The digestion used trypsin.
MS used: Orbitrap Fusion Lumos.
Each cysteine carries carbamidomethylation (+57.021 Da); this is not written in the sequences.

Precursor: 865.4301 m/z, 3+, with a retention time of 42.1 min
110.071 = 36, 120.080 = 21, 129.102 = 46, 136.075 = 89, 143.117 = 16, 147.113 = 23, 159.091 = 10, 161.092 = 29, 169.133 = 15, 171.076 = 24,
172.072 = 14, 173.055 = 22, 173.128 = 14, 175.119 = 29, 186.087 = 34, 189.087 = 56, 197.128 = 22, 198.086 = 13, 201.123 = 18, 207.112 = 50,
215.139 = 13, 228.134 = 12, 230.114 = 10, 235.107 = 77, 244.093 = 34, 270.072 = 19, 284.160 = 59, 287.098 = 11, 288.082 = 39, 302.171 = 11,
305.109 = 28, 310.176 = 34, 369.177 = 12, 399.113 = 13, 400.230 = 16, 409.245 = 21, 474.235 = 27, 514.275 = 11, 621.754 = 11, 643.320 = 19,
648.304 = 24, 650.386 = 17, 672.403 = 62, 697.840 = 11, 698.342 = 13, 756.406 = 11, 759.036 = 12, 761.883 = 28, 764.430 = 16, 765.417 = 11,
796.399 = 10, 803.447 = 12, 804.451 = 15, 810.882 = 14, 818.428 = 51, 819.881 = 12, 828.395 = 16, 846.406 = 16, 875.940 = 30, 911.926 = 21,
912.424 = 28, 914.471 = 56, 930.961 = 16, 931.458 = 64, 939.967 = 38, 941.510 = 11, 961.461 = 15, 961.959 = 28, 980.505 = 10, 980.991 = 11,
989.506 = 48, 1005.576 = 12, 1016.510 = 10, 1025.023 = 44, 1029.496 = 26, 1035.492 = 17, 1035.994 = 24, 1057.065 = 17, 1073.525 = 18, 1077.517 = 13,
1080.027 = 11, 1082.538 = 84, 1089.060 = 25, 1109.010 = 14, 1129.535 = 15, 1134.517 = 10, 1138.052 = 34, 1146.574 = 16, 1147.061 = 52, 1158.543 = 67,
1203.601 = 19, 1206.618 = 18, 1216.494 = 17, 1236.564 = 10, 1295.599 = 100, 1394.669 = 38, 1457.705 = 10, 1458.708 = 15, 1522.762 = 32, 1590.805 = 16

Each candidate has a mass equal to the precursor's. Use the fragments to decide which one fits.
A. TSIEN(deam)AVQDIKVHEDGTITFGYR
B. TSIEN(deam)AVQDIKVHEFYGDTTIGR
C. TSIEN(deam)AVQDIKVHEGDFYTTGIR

(A)
b and y ions matched in the spectrum: 22 for A, 19 for B and 19 for C.

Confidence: 0.99
Marked peaks: immonium H at 110.07; immonium F at 120.08; immonium Y at 136.08; a2 at 161.09; b2-H2O at 171.08; internal DG at 173.06; internal SI-CO at 173.13; y1 at 175.12; b2 at 189.09; internal TI-H2O at 197.13; internal SI at 201.12; internal TI at 215.14; internal VQ at 228.13; internal QD at 244.09; b3-H2O at 284.16; b3 at 302.17; y5 at 643.32; y11++ at 648.30; y12++ at 697.84; y12++ iso1 at 698.34; y6 at 756.41; y13++ at 761.88; y14++ at 818.43; y15++ at 875.94; y8 at 914.47; y16-H2O++ at 930.96; y16-NH3++ at 931.46; y16++ at 939.97; y17-H2O++ at 980.51; y17-NH3++ at 980.99; y17++ at 989.51; y18-NH3++ at 1016.51; y18++ at 1025.02; y9 at 1029.50; y19-H2O++ at 1073.53; y19++ at 1082.54; y20-H2O++ at 1138.05; y20++ at 1147.06; y10 at 1158.54; y21++ at 1203.60; y11 at 1295.60; y12 at 1394.67; y13 at 1522.76